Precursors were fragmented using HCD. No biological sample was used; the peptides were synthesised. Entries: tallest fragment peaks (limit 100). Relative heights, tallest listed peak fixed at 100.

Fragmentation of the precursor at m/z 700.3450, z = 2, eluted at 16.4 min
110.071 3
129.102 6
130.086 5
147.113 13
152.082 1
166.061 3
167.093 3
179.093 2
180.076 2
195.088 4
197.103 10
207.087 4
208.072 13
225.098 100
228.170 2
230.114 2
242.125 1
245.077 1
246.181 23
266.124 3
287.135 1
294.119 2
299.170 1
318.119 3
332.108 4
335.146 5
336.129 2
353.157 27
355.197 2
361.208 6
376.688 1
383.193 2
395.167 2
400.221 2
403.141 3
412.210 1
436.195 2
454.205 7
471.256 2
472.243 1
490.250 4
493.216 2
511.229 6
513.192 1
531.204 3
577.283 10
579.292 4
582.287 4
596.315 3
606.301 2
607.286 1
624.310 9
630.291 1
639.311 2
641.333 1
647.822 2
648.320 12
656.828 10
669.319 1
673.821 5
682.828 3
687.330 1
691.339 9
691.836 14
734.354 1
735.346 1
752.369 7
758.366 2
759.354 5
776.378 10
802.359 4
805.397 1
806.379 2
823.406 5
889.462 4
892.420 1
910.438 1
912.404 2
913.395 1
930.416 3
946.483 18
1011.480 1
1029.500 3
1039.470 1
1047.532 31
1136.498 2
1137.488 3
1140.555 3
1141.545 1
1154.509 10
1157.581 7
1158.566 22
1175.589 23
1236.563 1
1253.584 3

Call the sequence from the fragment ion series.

For the precursor at m/z 700.3450 in charge state 2+, the neutral mass is 1398.675 Da.

y series, reading in from the C-terminus, initial value water plus a proton (19.018):
y1 147.113: +128.095 = K
y2 246.181: +99.068 = V
y3 361.208: +115.027 = D
y4 490.250: +129.042 = E
y5 577.283: +87.033 = S
y6 648.320: +71.037 = A
y7 776.378: +128.058 = Q
y8 889.462: +113.084 = L/I
y9 946.483: +57.021 = G
y10 1047.532: +101.049 = T
y11 1175.589: +128.057 = Q
MH+ exceeds the last y ion by 224.09, corresponding to a gap consistent with H + S

b series from the N-terminal end, starting value H+ (1.007):
b2 225.098: +224.091 = a gap consistent with H + S
b3 353.157: +128.059 = Q
b4 454.205: +101.048 = T
b5 511.229: +57.024 = G
b6 624.310: +113.081 = L/I
b7 752.369: +128.059 = Q
b8 823.406: +71.037 = A
b9 910.438: +87.032 = S
b11 1154.509: +244.071 = a gap consistent with D + E, or M(+15.99) + P
b12 1253.584: +99.075 = V
Final b -> MH+ less water: 128.09 = K

What the steps support is (224.091 Da)QTGLQASEDVK; they leave the rest open. Each L may be isoleucine.

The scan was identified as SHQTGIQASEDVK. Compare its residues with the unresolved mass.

SH accounts for the 224.091 gap (calc. 224.091).
Its calculated mass is 1398.674 Da, and the precursor gives 1398.675.

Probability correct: 99%
Explained peaks: b2 = 225.10; y10 = 1047.53; b3 = 353.16; y11 = 1175.59; y2 = 246.18; y11-NH3 = 1158.57; y9 = 946.48; prec-NH3(2+) = 691.84; y1 = 147.11; y6 = 648.32; y12(2+) = 656.83; b11 = 1154.51; a2 = 197.10; y5 = 577.28; y7 = 776.38; b6 = 624.31; prec-H2O(2+) = 691.34; b4 = 454.21; b7 = 752.37; y11-H2O = 1157.58; b5 = 511.23; y1-H2O = 129.10; y3 = 361.21; y7-NH3 = 759.35; b8 = 823.41; y1-NH3 = 130.09; b3-H2O = 335.15; y11-H2O(2+) = 579.29; y8 = 889.46; b2-H2O = 207.09; int SED = 332.11; y4 = 490.25; int HQ = 266.12; imm H = 110.07; b11-NH3 = 1137.49; b12 = 1253.58; a6 = 596.32; b3-NH3 = 336.13; y12-H2O(2+) = 647.82; int QTGI = 400.22; y7-H2O = 758.37; b6-H2O = 606.30; y2-H2O = 228.17; b4-H2O = 436.20; b5-H2O = 493.22; b11-H2O = 1136.50; int QT = 230.11; b8-NH3 = 806.38; b8-H2O = 805.40; b8(2+) = 412.21; int QTG = 287.14; b9-H2O = 892.42; b9 = 910.44; b7-NH3 = 735.35; int GIQ = 299.17; int ED = 245.08; b7-H2O = 734.35; y4-H2O = 472.24; b7(2+) = 376.69; b6-NH3 = 607.29